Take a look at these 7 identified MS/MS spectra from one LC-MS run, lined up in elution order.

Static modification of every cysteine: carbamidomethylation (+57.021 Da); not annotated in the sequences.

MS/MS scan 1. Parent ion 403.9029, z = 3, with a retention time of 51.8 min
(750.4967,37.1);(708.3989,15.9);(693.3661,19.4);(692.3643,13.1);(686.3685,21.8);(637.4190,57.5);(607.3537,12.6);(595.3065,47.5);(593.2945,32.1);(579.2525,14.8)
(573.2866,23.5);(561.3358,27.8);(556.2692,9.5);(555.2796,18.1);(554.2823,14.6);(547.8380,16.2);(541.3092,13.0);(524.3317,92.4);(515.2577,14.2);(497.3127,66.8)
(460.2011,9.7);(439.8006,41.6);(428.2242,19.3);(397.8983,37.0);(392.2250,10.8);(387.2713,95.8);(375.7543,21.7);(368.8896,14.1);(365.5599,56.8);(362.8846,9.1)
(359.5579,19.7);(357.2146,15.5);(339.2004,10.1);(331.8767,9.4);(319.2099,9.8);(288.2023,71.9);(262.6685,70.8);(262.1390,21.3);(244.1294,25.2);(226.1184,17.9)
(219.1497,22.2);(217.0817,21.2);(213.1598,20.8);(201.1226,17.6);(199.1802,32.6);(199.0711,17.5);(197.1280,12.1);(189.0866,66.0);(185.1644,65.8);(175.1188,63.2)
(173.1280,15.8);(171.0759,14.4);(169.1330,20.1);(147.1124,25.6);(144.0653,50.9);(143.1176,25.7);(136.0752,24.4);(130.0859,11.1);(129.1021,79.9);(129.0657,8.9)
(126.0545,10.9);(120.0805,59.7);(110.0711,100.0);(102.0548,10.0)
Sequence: DTDKLIHVLR
Certainty: high
Close rivals: none close
Backbone bonds with an ion: 9 of 9 | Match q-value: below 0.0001
Peak annotations:
- H immonium, 110.0711
- y3, 387.2713
- y4, 524.3317
- y2, 288.2023
- y4++, 262.6685
- y8++, 497.3127
- a2, 189.0866
- int. VL-CO, 185.1644
- y1, 175.1188
- y5, 637.4190
- y9+++, 365.5599
- y7++, 439.8006
- y6, 750.4967
- parent-H2O+++, 397.8983
- int. DK, 244.1294
- b5, 573.2866
- b6, 686.3685
- y6++, 375.7543
- b2, 217.0817
- int. VL, 213.1598
- b5-H2O, 555.2796
- b2-H2O, 199.0711
- y9++, 547.8380
- int. DKL, 357.2146
- y5++, 319.2099
- b4, 460.2011
- y8+++, 331.8767

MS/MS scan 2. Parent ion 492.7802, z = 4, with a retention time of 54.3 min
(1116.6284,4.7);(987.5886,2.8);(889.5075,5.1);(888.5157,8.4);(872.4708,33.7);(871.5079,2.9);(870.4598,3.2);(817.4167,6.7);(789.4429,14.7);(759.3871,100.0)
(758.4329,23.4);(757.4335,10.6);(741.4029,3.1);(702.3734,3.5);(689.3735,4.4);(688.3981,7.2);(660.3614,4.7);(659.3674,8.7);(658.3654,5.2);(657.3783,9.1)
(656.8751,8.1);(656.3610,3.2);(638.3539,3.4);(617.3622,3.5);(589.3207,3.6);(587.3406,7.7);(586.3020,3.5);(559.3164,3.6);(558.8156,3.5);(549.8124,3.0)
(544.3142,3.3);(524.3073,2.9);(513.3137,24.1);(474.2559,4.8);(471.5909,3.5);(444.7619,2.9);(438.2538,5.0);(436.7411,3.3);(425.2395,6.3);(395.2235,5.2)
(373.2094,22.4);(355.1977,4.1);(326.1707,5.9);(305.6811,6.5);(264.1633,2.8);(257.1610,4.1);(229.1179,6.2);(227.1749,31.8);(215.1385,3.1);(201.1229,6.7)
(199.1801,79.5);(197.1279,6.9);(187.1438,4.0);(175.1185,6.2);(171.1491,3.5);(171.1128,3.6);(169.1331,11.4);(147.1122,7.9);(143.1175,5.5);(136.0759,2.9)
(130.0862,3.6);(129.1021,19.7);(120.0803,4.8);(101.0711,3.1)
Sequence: LKDTPTPVEVVTANDIKK
Certainty: fairly high
Close rivals: none close
Backbone bonds with an ion: 8 of 17 | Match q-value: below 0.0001
Peak annotations:
- y1-H2O, 129.1021
- y7, 789.4429
- y12++ isotope, 657.3783
- y8, 888.5157
- y12++, 656.8751
- y1, 147.1122
- y6, 688.3981
- y7++, 395.2235
- y12+++, 438.2538
- y10, 1116.6284
- y1-NH3, 130.0862
- y10++ isotope, 559.3164
- y5, 617.3622
- y10++, 558.8156
- b6-H2O, 638.3539
- b6, 656.3610
- y10-H2O++, 549.8124
- y8++, 444.7619
- y9, 987.5886
Apparently also in the isolation window: ILGDITPEK/2 at m/z 493.28, with b2 227.1749, y3 373.2094, y4 474.2559, y5 587.3406, y7 759.3871, y8 872.4708

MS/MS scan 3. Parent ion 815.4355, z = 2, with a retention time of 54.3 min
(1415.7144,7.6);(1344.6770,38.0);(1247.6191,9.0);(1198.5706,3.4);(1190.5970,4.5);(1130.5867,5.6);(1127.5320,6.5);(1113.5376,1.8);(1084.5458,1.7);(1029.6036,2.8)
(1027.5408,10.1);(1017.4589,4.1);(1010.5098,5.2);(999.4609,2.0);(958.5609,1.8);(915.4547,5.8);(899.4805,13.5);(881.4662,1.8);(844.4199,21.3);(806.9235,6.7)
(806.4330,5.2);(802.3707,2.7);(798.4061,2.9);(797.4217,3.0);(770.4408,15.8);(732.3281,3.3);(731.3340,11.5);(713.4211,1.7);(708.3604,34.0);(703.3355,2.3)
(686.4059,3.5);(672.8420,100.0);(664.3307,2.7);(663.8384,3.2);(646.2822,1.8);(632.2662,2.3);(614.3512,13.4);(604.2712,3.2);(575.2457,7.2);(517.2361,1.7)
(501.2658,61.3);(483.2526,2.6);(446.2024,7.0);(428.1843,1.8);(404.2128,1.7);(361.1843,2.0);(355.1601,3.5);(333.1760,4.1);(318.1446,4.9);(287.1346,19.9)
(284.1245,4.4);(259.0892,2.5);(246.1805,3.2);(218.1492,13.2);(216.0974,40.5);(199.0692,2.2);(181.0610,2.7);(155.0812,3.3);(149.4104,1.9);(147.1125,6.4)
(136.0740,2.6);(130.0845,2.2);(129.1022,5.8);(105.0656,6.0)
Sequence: EELQTAKDNLEIVK
Certainty: fairly high
Close rivals: none close
Backbone bonds with an ion: 6 of 13 | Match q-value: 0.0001
Peak annotations:
- parent-NH3++, 806.9235
- y1, 147.1125
- y1-H2O, 129.1022
- b8, 915.4547
- parent-H2O++, 806.4330
- y12++, 686.4059
- y2, 246.1805
- y9, 1029.6036
- b2, 259.0892
- y1-NH3, 130.0845
- y8, 958.5609
Apparently also in the isolation window: SQAPGYQEGVIPADAK/2 at m/z 815.91, with b2 216.0974, y2 218.1492, b3 287.1346, y3 333.1760, y4 404.2128, y5 501.2658, b6 604.2712, y6 614.3512, y7 713.4211, y8 770.4408, y10 1027.5408, y13 1344.6770, y14 1415.7144

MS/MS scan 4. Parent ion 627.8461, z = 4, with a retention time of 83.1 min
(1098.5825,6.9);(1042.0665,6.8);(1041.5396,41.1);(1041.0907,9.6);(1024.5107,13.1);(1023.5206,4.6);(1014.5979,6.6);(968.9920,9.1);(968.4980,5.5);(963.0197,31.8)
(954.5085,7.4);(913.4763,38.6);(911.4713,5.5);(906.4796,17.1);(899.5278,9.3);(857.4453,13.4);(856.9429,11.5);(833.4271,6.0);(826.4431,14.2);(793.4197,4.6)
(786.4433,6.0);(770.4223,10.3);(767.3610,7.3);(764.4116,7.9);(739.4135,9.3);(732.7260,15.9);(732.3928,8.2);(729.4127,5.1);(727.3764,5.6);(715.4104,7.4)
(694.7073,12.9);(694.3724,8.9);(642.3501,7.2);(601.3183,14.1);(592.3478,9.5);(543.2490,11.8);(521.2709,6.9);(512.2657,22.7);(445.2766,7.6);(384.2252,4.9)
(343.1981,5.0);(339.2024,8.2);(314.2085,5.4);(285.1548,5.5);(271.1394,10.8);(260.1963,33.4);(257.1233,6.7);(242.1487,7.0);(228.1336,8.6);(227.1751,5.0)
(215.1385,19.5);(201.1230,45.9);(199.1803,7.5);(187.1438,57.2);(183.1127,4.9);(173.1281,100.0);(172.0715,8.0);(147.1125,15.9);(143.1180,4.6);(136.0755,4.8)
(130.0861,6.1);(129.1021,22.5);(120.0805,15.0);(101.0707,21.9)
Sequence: SLLNGVLVQDRDLNIEKPEDLK
Certainty: fairly high
Close rivals: none close
Backbone bonds with an ion: 10 of 21 | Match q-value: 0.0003 | From protein: Bifunctional purine biosynthesis protein PurH (purH, A0A415A727) | Position in protein: 359-380 | Species: Bacteroides intestinalis
Peak annotations:
- a2, 173.1281
- b2, 201.1230
- y2, 260.1963
- y16++, 963.0197
- y1-H2O, 129.1021
- Q immonium, 101.0707
- y15++, 906.4796
- y1, 147.1125
- y19+++ isotope, 732.7260
- y5, 601.3183
- y14++ isotope, 857.4453
- y18+++ isotope, 694.7073
- y14++, 856.9429
- int. NGV, 271.1394
- y18+++, 694.3724
- y19+++, 732.3928
- y8-NH3, 954.5085
- y16+++, 642.3501
- y1-NH3, 130.0861
- int. LNG, 285.1548
- b3, 314.2085
- y6, 729.4127
- b2-H2O, 183.1127
- int. LNGV, 384.2252

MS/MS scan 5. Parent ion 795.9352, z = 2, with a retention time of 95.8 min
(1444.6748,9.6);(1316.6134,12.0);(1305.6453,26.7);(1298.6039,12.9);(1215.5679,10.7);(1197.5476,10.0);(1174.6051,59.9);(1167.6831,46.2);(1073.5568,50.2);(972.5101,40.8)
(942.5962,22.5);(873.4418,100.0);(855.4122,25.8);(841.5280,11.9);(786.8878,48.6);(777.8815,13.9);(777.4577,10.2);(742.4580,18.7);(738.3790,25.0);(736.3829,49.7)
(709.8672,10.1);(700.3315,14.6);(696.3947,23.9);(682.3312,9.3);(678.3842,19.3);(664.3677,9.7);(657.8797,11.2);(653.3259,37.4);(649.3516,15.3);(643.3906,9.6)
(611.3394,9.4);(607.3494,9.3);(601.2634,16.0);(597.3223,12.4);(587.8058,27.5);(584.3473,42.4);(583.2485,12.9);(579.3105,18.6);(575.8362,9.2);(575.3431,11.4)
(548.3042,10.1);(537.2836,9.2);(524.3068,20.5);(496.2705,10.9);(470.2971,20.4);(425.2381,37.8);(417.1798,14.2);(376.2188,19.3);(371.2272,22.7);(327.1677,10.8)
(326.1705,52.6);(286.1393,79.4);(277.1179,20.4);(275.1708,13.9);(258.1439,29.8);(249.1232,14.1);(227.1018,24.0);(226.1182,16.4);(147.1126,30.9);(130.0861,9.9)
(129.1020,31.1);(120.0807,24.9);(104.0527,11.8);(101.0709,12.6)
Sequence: EFFPQTVVQVIQR
Certainty: fairly high
Close rivals: none close
Backbone bonds with an ion: 5 of 12 | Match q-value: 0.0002
Peak annotations:
- y10, 1167.6831
- y10++, 584.3473
- F immonium, 120.0807
- b2, 277.1179
- y6, 742.4580
- a2, 249.1232
- Q immonium, 101.0709
- y7, 841.5280
- y10-H2O++, 575.3431
- y11++, 657.8797
- y5, 643.3906
- y10-NH3++, 575.8362

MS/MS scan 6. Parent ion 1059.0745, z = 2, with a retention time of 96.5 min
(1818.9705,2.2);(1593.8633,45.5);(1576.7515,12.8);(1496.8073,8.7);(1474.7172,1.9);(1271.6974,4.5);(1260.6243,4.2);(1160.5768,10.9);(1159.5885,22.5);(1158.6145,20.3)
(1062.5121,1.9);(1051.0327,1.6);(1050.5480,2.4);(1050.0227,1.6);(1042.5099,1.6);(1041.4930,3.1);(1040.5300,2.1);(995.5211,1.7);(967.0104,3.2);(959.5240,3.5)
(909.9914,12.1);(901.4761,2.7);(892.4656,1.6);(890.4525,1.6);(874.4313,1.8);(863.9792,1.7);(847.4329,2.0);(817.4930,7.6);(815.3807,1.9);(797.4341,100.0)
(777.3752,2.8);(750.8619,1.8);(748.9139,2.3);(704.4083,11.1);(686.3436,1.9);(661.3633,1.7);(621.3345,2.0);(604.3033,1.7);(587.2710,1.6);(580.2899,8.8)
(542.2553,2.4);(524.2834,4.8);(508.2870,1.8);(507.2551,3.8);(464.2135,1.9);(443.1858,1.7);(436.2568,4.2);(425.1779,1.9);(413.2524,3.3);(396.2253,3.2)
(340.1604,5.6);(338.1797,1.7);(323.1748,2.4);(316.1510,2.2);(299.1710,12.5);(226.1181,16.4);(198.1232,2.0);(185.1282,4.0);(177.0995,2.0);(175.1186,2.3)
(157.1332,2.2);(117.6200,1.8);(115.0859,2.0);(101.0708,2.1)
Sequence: ALNPQPPQLPEDIPVGIYR
Certainty: high
Close rivals: none close
Backbone bonds with an ion: 12 of 18 | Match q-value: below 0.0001
Peak annotations:
- y14++, 797.4341
- y14, 1593.8633
- y10, 1158.6145
- int. PQ, 226.1181
- b3, 299.1710
- y16++, 909.9914
- y6, 704.4083
- y13, 1496.8073
- y7, 817.4930
- int. NPQ, 340.1604
- b5, 524.2834
- y11, 1271.6974
- int. PPQL, 436.2568
- b2, 185.1282
- b5-NH3, 507.2551
- b9, 959.5240
- b4, 396.2253
- y17++, 967.0104
- y16-NH3++, 901.4761
- y1, 175.1186
- y13++, 748.9139
- y16, 1818.9705
- a2, 157.1332
- Q immonium, 101.0708
- b6, 621.3345
- int. PQ-CO, 198.1232
- y4, 508.2870
- b6-NH3, 604.3033
- int. PQPPQL, 661.3633
- y2, 338.1797

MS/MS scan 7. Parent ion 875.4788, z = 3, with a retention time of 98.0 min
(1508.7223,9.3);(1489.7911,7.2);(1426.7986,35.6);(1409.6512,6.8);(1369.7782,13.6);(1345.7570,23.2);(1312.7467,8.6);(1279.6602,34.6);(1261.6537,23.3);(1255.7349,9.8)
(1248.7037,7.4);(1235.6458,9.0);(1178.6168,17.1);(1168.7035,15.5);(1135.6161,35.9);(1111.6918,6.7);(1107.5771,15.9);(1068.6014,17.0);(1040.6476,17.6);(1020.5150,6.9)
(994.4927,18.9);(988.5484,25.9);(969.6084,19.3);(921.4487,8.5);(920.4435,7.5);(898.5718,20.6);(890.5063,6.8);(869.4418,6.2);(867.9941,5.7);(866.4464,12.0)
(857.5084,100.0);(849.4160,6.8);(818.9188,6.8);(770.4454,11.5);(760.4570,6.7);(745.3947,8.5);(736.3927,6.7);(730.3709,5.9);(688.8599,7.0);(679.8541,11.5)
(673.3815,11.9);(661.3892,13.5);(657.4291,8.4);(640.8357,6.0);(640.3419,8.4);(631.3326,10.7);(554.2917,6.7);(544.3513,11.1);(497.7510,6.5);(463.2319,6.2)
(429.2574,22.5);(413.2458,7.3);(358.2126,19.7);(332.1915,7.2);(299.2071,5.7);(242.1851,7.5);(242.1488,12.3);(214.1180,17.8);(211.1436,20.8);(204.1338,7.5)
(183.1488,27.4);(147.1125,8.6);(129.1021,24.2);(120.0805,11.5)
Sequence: AGLITTDHGQIATPIFMPVGTVGTVK
Certainty: high
Close rivals: none close
Backbone bonds with an ion: 12 of 25 | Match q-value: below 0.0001 | From protein: Queuine tRNA-ribosyltransferase (tgt, A0A6N2XMN1) | Position in protein: 16-41 | Species: Bacteroides intestinalis
Peak annotations:
- y9, 857.5084
- y11, 1135.6161
- b13, 1279.6602
- int. PI-CO, 183.1488
- y10, 988.5484
- y1-H2O, 129.1021
- b13-H2O, 1261.6537
- y13, 1345.7570
- y9++, 429.2574
- int. PI, 211.1436
- int. PIF, 358.2126
- b10, 994.4927
- b12, 1178.6168
- b11, 1107.5771
- y7, 661.3892
- b3, 242.1488
- y13++, 673.3815
- F immonium, 120.0805
- b14-H2O++, 679.8541
- b13-H2O++, 631.3326
- y1, 147.1125
- b15++, 745.3947
- b13++, 640.3419
- y12, 1248.7037
- b15, 1489.7911
- b14++, 688.8599
- b15-H2O++, 736.3927
- b11++, 554.2917
- y8, 760.4570
- b10++, 497.7510

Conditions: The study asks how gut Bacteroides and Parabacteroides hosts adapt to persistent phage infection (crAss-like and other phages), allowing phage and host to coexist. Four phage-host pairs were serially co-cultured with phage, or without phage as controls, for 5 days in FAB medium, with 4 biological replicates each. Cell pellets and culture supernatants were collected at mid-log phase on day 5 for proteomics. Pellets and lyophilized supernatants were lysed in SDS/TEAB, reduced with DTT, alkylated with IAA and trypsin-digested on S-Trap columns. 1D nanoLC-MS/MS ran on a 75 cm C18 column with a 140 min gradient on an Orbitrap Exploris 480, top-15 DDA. enzyme=trypsin. Precursors were fragmented using HCD; instrument: Orbitrap Exploris 480.